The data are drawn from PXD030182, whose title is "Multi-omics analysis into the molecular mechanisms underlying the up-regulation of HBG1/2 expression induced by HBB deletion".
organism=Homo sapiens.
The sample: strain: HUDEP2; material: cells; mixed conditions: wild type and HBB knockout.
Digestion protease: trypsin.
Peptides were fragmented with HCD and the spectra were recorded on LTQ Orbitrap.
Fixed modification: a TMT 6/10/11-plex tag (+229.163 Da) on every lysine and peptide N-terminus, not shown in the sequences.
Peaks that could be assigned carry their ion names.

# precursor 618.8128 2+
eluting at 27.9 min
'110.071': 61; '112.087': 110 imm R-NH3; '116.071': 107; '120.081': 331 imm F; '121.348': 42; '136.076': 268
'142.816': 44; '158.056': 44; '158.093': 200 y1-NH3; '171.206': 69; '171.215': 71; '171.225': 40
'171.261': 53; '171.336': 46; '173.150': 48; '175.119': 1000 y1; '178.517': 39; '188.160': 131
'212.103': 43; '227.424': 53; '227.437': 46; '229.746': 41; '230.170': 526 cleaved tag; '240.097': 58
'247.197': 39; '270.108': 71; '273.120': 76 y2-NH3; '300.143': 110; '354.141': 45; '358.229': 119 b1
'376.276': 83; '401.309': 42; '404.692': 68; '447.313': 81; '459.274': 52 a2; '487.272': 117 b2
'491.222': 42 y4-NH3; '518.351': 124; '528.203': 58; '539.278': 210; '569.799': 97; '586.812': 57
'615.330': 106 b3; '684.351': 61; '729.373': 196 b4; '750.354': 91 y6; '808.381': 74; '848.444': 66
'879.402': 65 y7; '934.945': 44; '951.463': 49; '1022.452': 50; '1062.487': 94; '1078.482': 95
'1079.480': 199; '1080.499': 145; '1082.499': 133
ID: QEQNFADR (strong)
Modified residues: only the fixed ones
Explained intensity: 47%
Backbone bonds with an ion: 5 of 7
From protein: Cullin-7 (CUL7, Q14999)
Position in protein: 1020-1027
Organism: Homo sapiens
Measured neutral mass: 1235.611 Da
Residues the ladder does not order: F5-D7